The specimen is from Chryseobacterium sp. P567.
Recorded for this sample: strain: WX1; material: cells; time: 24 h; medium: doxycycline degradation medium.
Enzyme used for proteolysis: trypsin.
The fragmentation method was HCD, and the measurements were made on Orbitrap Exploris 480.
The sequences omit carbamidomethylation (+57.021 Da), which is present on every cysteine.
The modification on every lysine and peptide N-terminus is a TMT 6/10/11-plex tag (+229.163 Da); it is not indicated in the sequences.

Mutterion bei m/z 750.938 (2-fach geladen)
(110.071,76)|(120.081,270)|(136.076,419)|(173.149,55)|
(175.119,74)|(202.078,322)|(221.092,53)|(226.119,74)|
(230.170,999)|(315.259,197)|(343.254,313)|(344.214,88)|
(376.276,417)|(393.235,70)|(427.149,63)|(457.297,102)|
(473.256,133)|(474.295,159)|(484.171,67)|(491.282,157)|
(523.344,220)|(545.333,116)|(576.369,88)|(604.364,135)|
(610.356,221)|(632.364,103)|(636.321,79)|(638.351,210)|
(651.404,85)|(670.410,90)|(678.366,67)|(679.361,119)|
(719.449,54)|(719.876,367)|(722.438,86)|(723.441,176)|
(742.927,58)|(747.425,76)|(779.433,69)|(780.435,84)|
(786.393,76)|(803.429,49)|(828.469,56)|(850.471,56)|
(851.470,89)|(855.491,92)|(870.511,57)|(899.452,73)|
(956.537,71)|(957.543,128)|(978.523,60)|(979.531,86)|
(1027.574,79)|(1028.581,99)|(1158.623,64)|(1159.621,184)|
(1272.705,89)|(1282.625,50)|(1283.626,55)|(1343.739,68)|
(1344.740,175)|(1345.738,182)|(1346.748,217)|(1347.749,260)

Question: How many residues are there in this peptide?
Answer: 9 residues long.

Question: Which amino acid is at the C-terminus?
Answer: The residue is lysine (K).

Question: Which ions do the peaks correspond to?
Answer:
376.276: y(1) +K
523.344: y(2) +F
651.404: y(3) +Q
722.438: y(4) +A
956.537: y(6) +SF
1027.574: y(7) +A
1158.623: y(8) +M
343.254: b(1) +L
474.295: b(2) +M
545.333: b(3) +A
632.364: b(4) +S
779.433: b(5) +F
850.471: b(6) +A
978.523: b(7) +Q
315.259: a(1)
120.081: F immonium
230.170: cleaved tag
1028.581: y(7) iso1

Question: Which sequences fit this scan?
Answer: LMASFAQFK (prob. 0.99)

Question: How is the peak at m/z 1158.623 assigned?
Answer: Peak m/z 1158.623 -> y(8): the last 8 residues (MASFAQFK), charge 1+.

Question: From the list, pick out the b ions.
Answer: b1, b2, b3, b4, b5, b6 and b7.

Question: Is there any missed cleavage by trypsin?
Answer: Missed sites: 0.